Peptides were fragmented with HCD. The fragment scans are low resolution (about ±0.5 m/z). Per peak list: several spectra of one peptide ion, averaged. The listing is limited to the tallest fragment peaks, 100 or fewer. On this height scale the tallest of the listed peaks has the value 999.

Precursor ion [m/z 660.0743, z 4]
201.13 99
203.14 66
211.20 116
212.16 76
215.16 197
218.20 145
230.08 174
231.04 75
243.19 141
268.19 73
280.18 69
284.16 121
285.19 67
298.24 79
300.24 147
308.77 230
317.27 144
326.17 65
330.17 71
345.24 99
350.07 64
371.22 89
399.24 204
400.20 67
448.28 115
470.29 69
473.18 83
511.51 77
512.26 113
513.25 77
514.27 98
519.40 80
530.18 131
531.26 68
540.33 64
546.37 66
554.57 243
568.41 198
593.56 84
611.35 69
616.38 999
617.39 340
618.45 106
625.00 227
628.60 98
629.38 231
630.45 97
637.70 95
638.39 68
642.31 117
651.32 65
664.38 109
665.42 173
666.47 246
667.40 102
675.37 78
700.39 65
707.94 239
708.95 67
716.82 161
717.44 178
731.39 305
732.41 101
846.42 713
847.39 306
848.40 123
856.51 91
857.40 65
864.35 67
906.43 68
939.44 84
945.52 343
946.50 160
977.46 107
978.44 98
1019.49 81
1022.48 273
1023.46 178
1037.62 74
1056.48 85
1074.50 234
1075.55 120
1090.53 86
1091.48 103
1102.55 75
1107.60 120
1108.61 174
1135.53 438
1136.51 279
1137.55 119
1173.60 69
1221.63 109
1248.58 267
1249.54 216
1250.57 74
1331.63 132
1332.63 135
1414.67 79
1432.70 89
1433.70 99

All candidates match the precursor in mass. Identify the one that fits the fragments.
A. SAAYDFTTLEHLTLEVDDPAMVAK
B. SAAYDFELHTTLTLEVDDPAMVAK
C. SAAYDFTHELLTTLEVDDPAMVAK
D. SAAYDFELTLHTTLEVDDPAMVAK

C.

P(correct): 99%
Explained peaks: y6+ at 616.38, y8+ at 846.42, b10+ at 1135.53, y9+ at 945.52, y6+ iso1 at 617.39, y8+ iso1 at 847.39, y7+ at 731.39, b10+ iso1 at 1136.51, b9+ at 1022.48, b11+ at 1248.58, b12-H2O++ at 666.47, y10+ at 1074.50, y6++ at 308.77, b11++ at 625.00, b11+ iso1 at 1249.54, b10++ at 568.41, b9+ iso1 at 1023.46, b3+ at 230.08, b13-H2O++ at 716.82, y9+ iso1 at 946.50, y3-NH3+ at 300.24, y2+ at 218.20, y3+ at 317.27, b12-H2O+ iso1 at 1332.63, b12-H2O+ at 1331.63, y10+ iso1 at 1075.55, y4+ at 448.28, y7+ iso1 at 732.41, b13-H2O+ iso1 at 1433.70, y2-NH3+ at 201.13, b13-H2O+ at 1432.70, y5+ at 519.40, b12++ at 675.37